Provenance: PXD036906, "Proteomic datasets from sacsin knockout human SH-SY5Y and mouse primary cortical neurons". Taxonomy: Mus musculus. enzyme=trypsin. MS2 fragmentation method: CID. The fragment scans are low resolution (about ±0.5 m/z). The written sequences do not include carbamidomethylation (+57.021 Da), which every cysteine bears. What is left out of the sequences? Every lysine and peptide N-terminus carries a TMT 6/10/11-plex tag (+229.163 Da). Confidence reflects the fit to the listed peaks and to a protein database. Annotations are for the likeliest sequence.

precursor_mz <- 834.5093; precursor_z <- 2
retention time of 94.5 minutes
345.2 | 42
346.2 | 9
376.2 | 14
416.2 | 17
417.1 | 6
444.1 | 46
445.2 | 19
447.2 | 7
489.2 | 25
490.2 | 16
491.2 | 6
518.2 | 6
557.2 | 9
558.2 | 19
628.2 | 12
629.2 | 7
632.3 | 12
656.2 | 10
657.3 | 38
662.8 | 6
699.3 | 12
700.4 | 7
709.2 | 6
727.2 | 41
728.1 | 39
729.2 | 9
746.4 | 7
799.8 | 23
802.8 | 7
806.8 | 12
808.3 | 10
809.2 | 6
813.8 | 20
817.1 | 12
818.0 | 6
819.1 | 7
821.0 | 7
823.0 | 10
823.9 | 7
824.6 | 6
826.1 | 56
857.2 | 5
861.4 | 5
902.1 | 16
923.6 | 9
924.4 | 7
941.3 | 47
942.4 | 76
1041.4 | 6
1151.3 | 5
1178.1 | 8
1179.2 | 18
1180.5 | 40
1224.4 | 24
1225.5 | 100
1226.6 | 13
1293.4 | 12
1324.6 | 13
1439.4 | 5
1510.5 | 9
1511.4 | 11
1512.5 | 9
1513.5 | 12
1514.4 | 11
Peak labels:
- y(1)+, 376.2
- y(2)+, 447.2
- y(3)+, 518.2
- y(4)+, 632.3
- y(7)+, 941.3
- y(10)+, 1224.4
- b(1)+, 345.2
- b(2)+, 444.1
- b(4)+, 628.2
- b(5)+, 727.2
- b(7)+, 923.6
- b(5)-H2O+, 709.2
- a(2)+, 416.2
- a(5)+, 699.3
- b(2)+ isotope, 445.2
Top candidate: DVPSVPVLNAAK 0.99
Modified residues: only the fixed ones
Error: +1.0 ppm
Backbone bonds with an ion: 9 of 11
Source protein: Calmodulin-regulated spectrin-associated protein 2 (Camsap2, Q8C1B1)
Residues: 346-357
Neutral mass: 1667.004 Da
Stretches of unproven order: P3-S4, P6-V7